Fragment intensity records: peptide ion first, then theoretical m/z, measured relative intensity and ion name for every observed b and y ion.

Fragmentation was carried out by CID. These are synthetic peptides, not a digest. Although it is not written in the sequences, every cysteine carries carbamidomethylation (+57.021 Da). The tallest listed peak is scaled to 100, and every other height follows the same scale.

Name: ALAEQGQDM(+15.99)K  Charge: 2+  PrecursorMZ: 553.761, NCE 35
[960.409:21] b9
[922.393:82] y8
[851.356:54] y7
[813.374:49] b8
[722.314:60] y6
[698.347:14] b7
[594.255:86] y5
[570.288:5] b6
[537.234:30] y4
[518.242:33] y9++
[513.267:60] b5
[461.700:100] y8++
[426.182:9] y7++
[409.175:33] y3
[385.208:30] b4
[361.661:9] y6++
[297.631:2] y5++
[294.148:44] y2
[256.166:18] b3
[185.128:19] b2

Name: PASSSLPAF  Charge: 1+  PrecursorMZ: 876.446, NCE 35
[711.367:20] b8
[708.356:4] y7
[640.330:10] b7
[621.324:1] y6
[543.277:100] b6
[534.292:3] y5
[447.260:9] y4
[430.193:7] b5
[343.161:4] b4
[334.176:23] y3
[256.129:4] b3

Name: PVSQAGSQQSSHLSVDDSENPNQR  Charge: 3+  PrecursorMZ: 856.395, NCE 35
[1493.734:1] b15
[1394.666:1] b14
[1373.629:6] y12
[1307.634:1] b13
[1260.545:23] y11
[1235.563:5] y23++
[1197.034:6] b23++
[1186.029:100] y22++
[1173.513:12] y10
[1142.513:7] y21++
[1133.004:5] b22++
[1078.484:34] y20++
[1075.983:2] b21++
[1074.445:27] y9
[1057.491:4] b11
[1042.965:66] y19++
[1027.457:22] b20++
[1014.454:12] y18++
[970.459:14] b10
[959.418:17] y8
[906.909:5] y16++
[905.914:6] b18++
[883.427:3] b9
[844.391:33] y7
[842.880:8] y15++
[804.884:20] b16++
[799.364:7] y14++
[757.359:6] y6
[755.368:8] b8
[747.371:7] b15++
[697.837:11] b14++
[687.318:3] y12++
[654.321:12] b13++
[630.776:2] y11++
[628.316:17] y5
[627.310:1] b7
[597.779:11] b12++
[540.278:4] b6
[514.273:26] y4
[483.256:7] b5
[417.220:1] y3
[412.219:5] b4
[284.160:4] b3

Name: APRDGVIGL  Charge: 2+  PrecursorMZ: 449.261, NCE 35
[766.421:19] b8
[729.425:2] y7
[709.399:100] b7
[596.315:55] b6
[440.225:19] b4
[413.743:6] y8++
[383.714:23] b8++
[355.203:9] b7++
[325.198:2] b3
[302.207:27] y3
[189.123:45] y2
[132.102:4] y1

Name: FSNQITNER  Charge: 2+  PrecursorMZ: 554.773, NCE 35
[961.470:7] y8
[934.427:3] b8
[874.438:26] y7
[805.384:2] b7
[760.395:26] y6
[691.341:4] b6
[632.336:65] y5
[590.293:18] b5
[519.252:100] y4
[481.239:13] y8++
[477.209:22] b4
[437.723:21] y7++
[418.204:24] y3
[380.701:1] y6++
[349.151:4] b3
[304.162:10] y2
[235.108:7] b2
[175.119:5] y1

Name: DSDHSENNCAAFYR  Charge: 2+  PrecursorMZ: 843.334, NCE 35
[1511.549:11] b13
[1368.575:3] y11
[1348.486:16] b12
[1231.516:100] y10
[1201.417:28] b11
[1144.484:56] y9
[1130.380:14] b10
[1059.343:8] b9
[1015.441:56] y8
[901.398:27] y7
[899.313:10] b8
[787.356:22] y6
[785.821:30] y13++
[785.270:64] b7
[742.305:24] y12++
[684.791:95] y11++
[671.227:17] b6
[627.325:18] y5
[616.262:1] y10++
[556.288:25] y4
[542.184:17] b5
[485.251:30] y3
[455.152:21] b4
[450.160:2] b8++
[338.182:13] y2

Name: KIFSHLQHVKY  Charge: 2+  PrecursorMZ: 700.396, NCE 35
[1271.690:3] y10
[1158.605:15] y9
[1090.616:49] b9
[1011.537:10] y8
[991.547:19] b8
[924.505:6] y7
[854.488:15] b7
[787.446:7] y6
[726.430:10] b6
[674.362:6] y5
[636.348:19] y10++
[613.346:8] b5
[609.859:100] b10++
[579.806:15] y9++
[546.303:76] y4
[506.272:1] y8++
[496.277:8] b8++
[476.287:3] b4
[462.756:1] y7++
[409.245:5] y3
[389.255:2] b3
[310.176:17] y2
[242.186:1] b2

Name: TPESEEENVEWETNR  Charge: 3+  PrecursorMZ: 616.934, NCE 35
[1144.464:71] b10
[1015.421:61] b9
[916.353:100] b8
[874.374:29] y14++
[834.374:39] y6
[825.848:7] y13++
[802.310:36] b7
[761.326:21] y12++
[717.810:14] y11++
[705.331:79] y5
[673.268:14] b6
[653.289:11] y10++
[588.768:25] y9++
[544.225:21] b5
[524.246:7] y8++
[519.252:82] y4
[467.225:11] y7++
[417.691:21] y6++
[415.182:14] b4
[390.210:25] y3
[353.169:25] y5++
[328.150:14] b3
[289.162:7] y2
[199.108:7] b2
[175.119:4] y1

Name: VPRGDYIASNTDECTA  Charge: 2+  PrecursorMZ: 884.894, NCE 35
[1578.685:4] b14
[1572.659:2] y14
[1418.655:28] b13
[1416.558:4] y13
[1289.612:35] b12
[1244.510:6] y11
[1174.585:18] b11
[1081.447:10] y10
[1073.537:29] b10
[968.363:36] y9
[959.495:28] b9
[897.325:11] y8
[872.462:45] b8
[840.370:29] b15++
[835.360:28] y15++
[810.293:17] y7
[801.425:100] b7
[789.846:30] b14++
[786.833:7] y14++
[709.831:18] b13++
[696.250:12] y6
[688.341:18] b6
[645.310:10] b12++
[595.203:7] y5
[587.796:4] b11++
[537.272:3] b10++
[525.278:15] b5
[480.176:4] y4
[410.251:2] b4
[353.230:7] b3
[351.133:8] y3

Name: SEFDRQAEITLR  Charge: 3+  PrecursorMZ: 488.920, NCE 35
[963.417:1] b8
[834.374:1] b7
[702.414:2] y6
[631.377:7] y5
[624.838:100] y10++
[551.304:9] y9++
[538.754:4] b9++
[502.335:12] y4
[417.691:5] b7++
[389.251:8] y3
[382.172:2] b6++
[364.150:1] b3
[288.203:2] y2
[217.082:11] b2

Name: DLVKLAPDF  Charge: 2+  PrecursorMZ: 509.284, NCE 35
[852.483:15] b8
[789.451:33] y7
[737.456:3] b7
[690.382:19] y6
[640.403:93] b6
[569.366:9] b5
[562.287:2] y5
[456.282:4] b4
[451.771:10] y8++
[449.203:9] y4
[426.745:2] b8++
[395.229:4] y7++
[378.166:100] y3
[369.231:1] b7++
[328.187:9] b3
[281.113:2] y2
[229.118:15] b2
[166.086:4] y1

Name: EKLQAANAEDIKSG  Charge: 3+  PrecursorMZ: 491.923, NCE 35
[1183.595:2] b11
[833.400:16] y8
[826.442:4] b8
[755.405:7] b7
[719.357:21] y7
[699.865:14] b13++
[672.859:2] y13++
[656.349:23] b12++
[648.320:58] y6
[641.362:9] b6
[608.812:9] y12++
[592.301:7] b11++
[570.325:7] b5
[552.270:22] y11++
[535.759:11] b10++
[519.277:100] y5
[499.287:4] b4
[478.246:15] b9++
[452.722:20] y9++
[417.204:32] y8++
[413.725:24] b8++
[404.250:65] y4
[378.206:8] b7++
[371.229:4] b3
[360.182:28] y7++
[324.664:6] y6++
[321.184:4] b6++
[291.166:19] y3
[260.142:5] y5++
[258.145:1] b2
[186.118:3] b3++
[163.071:7] y2